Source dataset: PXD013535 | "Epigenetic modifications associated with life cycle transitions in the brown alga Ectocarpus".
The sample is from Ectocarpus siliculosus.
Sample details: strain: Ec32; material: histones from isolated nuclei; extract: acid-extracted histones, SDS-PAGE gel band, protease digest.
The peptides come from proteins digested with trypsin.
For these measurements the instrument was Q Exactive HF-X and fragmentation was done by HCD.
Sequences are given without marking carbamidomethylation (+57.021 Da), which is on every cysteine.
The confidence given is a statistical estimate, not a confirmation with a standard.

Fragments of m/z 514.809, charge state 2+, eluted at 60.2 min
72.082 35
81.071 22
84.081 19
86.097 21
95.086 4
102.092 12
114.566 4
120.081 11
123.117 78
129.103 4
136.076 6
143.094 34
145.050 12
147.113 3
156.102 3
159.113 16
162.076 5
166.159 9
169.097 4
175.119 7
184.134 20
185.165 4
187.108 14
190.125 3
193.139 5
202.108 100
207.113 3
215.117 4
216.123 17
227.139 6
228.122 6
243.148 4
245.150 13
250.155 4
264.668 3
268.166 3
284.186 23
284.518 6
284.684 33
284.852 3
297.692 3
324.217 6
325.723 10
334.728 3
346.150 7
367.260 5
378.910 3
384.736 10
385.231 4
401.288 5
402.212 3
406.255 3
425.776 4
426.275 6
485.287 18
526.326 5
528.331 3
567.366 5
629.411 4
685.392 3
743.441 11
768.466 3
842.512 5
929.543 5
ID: VSVNDIIIR [near certain]
Modifications: none
Theoretical neutral mass: 1027.6026 Da
Matched intensity: 18%
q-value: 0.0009
Neutral mass: 1027.603 Da
Order not shown by the fragments: N4-I6
Matched peaks: 175.119 = y1, 401.288 = y3, 743.441 = y6, 842.512 = y7, 929.543 = y8, 187.108 = b2, 169.097 = b2-H2O, 268.166 = b3-H2O, 159.113 = a2, 72.082 = imm. V, 86.097 = imm. L/I